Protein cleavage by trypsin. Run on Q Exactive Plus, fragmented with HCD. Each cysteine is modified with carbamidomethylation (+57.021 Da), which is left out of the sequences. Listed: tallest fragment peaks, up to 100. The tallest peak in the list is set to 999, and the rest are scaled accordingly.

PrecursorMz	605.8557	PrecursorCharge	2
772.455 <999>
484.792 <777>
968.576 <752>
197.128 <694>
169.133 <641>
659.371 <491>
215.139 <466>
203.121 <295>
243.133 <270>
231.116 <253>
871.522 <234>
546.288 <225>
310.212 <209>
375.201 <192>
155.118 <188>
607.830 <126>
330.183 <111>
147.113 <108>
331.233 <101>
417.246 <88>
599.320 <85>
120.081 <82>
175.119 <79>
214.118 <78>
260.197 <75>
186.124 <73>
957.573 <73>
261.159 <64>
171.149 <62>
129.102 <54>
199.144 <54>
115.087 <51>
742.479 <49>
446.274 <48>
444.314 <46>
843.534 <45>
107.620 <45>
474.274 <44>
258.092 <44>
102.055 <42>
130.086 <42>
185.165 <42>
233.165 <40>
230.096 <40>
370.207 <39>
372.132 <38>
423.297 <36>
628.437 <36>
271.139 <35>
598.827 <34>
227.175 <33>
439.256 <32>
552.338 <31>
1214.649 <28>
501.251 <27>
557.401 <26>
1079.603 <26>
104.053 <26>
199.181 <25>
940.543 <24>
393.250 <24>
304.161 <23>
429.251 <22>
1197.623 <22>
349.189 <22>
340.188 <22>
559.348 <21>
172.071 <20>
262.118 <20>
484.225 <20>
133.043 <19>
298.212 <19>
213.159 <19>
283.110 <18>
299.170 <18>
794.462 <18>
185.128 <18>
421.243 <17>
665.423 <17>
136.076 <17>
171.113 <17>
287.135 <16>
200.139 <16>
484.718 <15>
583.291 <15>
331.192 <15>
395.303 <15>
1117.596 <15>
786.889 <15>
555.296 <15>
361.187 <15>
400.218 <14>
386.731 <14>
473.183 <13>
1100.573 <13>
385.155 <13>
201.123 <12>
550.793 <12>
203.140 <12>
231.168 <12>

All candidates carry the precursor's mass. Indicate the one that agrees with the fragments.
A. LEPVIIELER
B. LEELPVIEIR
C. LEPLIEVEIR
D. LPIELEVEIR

The answer is A, LEPVIIELER. Series b and y, matched ions: 16 for A, 6 for B, 8 for C and 3 for D.

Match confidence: confident, 99%
Labelled peaks:
y1	175.119
y2	304.161
y3	417.246
y4	546.288
y5	659.371
y6	772.455
y6++	386.731
y7	871.522
y8	968.576
y8++	484.792
b2	243.133
b3	340.188
b4	439.256
b5	552.338
b6	665.423
b7	794.462
y2-NH3	287.135
y3-NH3	400.218
y9-H2O	1079.603
b4-H2O	421.243
a2	215.139
int. PV-CO	169.133
int. VI-CO	185.165
int. PV	197.128
int. II-CO	199.181
int. VI	213.159
int. II	227.175
int. PVI	310.212
int. PVII	423.297
imm E	102.055